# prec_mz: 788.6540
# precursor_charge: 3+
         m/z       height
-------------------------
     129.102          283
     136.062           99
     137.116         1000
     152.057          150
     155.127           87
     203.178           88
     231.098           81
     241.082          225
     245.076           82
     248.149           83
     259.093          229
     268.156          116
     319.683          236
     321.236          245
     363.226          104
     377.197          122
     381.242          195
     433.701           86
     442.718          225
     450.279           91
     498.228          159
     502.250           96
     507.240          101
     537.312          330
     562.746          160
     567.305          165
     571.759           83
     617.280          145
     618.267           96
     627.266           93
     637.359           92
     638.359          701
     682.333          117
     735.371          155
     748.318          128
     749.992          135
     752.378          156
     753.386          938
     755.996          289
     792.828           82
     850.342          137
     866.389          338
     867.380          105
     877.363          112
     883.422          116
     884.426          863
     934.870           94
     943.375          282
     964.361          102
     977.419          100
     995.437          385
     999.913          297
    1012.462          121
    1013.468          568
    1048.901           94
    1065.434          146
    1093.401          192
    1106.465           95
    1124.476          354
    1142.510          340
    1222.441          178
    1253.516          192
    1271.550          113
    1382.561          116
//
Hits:
  K[Label:13C(6)15N(2)]MLGEDS[Phospho]DEEEEMDTSER[Label:13C(6)15N(4)]K[Label:13C(6)15N(2)], 99%
Mods: a heavy SILAC label on K1, phosphorylation on S7, a heavy SILAC label on R18 and a heavy SILAC label on K19; Calculated mass: 2362.9392 Da; Error: +0.4 ppm; Explained intensity: 76%; From protein: Kanadaptin (SLC4A1AP, Q9BWU0); Protein positions: 252-270; Taxon: Homo sapiens; Precursor neutral mass: 2362.940 Da; Residues the ladder does not order: K1-M2, G4-E5, S7-D8
Fragment matches: y1-H2O+ (137.12), y1+ (155.13), internal-EE-CO (231.10), internal-EE-H2O (241.08), internal-ED (245.08), internal-EE (259.09), b2+ (268.16), y5++ (319.68), y2+ (321.24), y6++ (377.20), b3+ (381.24), y7++ (442.72), y3+ (450.28), y8++ (507.24), y4+ (537.31), b5+ (567.31), y9++ (571.76), y5+ (638.36), b6+ (682.33), y6-H2O+ (735.37), y6+ (753.39), precursor-H3PO4+++ (756.00), y13-H3PO4++ (792.83), y14-H3PO4++ (850.34), b8-H3PO4+ (866.39), b8-H3PO4+ 13C (867.38), y7+ (884.43), y16-H3PO4++ (943.38), b8+ (964.36), y17-H3PO4++ (999.91), y8+ (1013.47), y17++ (1048.90), y18-H3PO4++ (1065.43), b9+ (1093.40), b10-H3PO4+ (1124.48), y9+ (1142.51), b10+ (1222.44), b11-H3PO4+ (1253.52), y10+ (1271.55), b12-H3PO4+ (1382.56)

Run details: Material from Homo sapiens was analysed. Instrument: Orbitrap Fusion.